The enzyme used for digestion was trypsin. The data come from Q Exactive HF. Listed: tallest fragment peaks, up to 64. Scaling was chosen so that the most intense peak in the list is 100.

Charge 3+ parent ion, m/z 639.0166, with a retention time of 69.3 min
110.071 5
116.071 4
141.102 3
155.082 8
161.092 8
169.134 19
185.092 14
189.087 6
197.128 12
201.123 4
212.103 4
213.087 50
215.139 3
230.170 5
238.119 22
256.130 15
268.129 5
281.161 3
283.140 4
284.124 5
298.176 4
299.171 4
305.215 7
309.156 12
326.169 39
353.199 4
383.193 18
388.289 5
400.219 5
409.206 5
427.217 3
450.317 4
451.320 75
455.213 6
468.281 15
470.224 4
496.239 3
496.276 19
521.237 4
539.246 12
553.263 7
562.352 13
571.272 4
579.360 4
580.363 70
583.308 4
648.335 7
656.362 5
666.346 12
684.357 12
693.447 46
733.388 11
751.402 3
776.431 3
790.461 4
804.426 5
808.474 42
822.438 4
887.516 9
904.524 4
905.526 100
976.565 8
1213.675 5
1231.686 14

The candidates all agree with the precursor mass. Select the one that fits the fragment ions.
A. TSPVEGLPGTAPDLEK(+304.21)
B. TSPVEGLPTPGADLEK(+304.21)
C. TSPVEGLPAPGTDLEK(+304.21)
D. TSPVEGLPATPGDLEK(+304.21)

The answer is TSPVEGLPGTAPDLEK(+304.21), option A. b and y ions matched to peaks: 10 for A, 8 for B, 8 for C and 8 for D.

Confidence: 99%
Peak identities: 905.526 y5, 451.320 y1, 580.363 y2, 213.087 internal-PD, 693.447 y3, 808.474 y4, 326.169 internal-PVE, 238.119 internal-PGT-H2O, 496.276 internal-PVEGL, 169.134 internal-PV-CO, 383.193 internal-PVEG, 256.130 internal-PGT, 1231.686 y9, 185.092 internal-SP, 562.352 y2-H2O, 197.128 internal-PV, 539.246 internal-PGTAPD, 666.346 b7-H2O, 684.357 b7, 887.516 y5-H2O, 155.082 internal-PG, 976.565 y6, 161.092 a2, 305.215 intact tag, 553.263 b6-H2O, 189.087 b2, 455.213 internal-PDLE, 284.124 internal-APD, 1213.675 y9-H2O, 656.362 a7, 268.129 b3-H2O, 790.461 y4-H2O, 571.272 b6, 496.239 b5-H2O